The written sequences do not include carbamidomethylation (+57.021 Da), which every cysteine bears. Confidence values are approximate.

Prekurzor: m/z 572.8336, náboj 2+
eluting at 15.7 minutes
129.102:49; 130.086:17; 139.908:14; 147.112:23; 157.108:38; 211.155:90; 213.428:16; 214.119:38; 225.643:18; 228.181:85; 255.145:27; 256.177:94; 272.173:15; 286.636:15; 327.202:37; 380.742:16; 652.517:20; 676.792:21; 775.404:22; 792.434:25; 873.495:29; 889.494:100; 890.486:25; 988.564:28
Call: RVPPPPTQPR (good)
PTMs: none
Formula: C51H85N17O13
Calculated monoisotopic mass: 1143.6513 Da
Mass error: +1.2 ppm
Matched intensity: 54%
Bonds covered: 4 of 9
Taxon: Dictyostelium discoideum
Neutral mass: 1143.653 Da
Peak assignments: y1-H2O (157.108) | a2 (228.181) | y2-NH3 (255.145) | b2 (256.177) | y2 (272.173) | y7-NH3 (775.404) | y7 (792.434) | b8 (873.495) | y8 (889.494) | y9 (988.564)

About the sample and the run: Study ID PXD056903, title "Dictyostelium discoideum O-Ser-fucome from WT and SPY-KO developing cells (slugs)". Sample organism: Dictyostelium discoideum. Protease for the digest: trypsin. Note that the data were acquired on Q Exactive Plus with HCD fragmentation.